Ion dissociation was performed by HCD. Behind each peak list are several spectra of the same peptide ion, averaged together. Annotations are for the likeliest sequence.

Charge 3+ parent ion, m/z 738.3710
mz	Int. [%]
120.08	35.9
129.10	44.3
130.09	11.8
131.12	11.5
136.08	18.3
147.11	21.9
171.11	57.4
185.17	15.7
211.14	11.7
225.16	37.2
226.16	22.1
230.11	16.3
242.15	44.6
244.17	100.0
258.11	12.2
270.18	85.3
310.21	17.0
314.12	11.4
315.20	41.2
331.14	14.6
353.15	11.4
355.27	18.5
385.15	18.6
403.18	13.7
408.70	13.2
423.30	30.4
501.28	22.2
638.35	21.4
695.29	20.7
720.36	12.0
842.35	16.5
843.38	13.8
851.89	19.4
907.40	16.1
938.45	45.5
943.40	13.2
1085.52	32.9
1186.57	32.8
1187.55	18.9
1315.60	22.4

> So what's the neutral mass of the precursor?
It is 2212.091 Da, since (m/z − 1.00728) × 3 gives that value.

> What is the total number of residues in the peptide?
20 amino acid residues.

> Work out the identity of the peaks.
120.08: Imm-F | 129.10: y1-H2O | 130.09: y1-NH3 | 147.11: y1 | 171.11: b2 | 226.16: y2-H2O | 230.11: internal TQ | 242.15: internal LQ | 244.17: y2 | 258.11: internal QE | 270.18: b3 | 315.20: y3 | 501.28: y4 | 843.38: y15-NH3²⁺ | 851.89: y15²⁺ | 907.40: y16-NH3²⁺ | 938.45: y8 | 1085.52: y9 | 1186.57: y10 | 1187.55: y10 isotope | 1315.60: y11

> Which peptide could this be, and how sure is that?
[+14.0157]-VGVLQGTTQETFGNEHWAPK, secure

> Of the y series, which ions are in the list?
y1, y2, y3, y4, y8, y9, y10, y11 and y15.

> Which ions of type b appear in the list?
b2 and b3.

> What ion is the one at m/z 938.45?
The ion y8 accounts for m/z 938.45: the last 8 residues (GNEHWAPK), charge 1+.

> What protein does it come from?
Histidine-binding periplasmic protein (hisJ, P0AEU0), residues 136 to 155.